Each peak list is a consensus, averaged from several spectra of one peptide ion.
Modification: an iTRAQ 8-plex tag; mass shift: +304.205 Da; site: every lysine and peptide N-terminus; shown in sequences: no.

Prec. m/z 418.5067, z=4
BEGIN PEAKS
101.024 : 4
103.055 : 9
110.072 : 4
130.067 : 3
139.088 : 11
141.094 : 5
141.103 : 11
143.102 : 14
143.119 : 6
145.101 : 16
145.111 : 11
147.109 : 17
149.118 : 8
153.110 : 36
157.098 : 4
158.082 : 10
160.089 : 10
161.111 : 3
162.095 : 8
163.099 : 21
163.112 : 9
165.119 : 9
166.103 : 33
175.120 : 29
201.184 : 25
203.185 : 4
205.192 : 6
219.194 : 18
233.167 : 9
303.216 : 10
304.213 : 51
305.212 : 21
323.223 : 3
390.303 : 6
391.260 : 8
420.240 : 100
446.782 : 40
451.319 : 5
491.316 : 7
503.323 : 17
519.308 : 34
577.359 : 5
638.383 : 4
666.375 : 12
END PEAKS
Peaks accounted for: y1 +R at 175.120, y2^2 +K at 304.213, y5^2 +GLD at 446.782, y6^2 +L at 503.323, b1 +D at 420.240, b2 +V at 519.308, b3 +F at 666.375, a2 at 491.316, a3 at 638.383, whole tag at 305.212
Putative peptide: DVFLGLDKR
Confidence: 99%
Modifications: only the fixed ones
Molecular formula: C62[13C]14H127N19[15N]2O20
Monoisotopic mass: 1669.9977 Da
Matched intensity: 47%
Bond coverage: 6 of 8
From protein: Alanine--tRNA ligase (alaS, P00957)
Protein positions: 49-57
Species: Escherichia coli
Residues the ladder does not order: G5-D7

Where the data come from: The sample was obtained from Escherichia coli. Peptide fragmentation: HCD.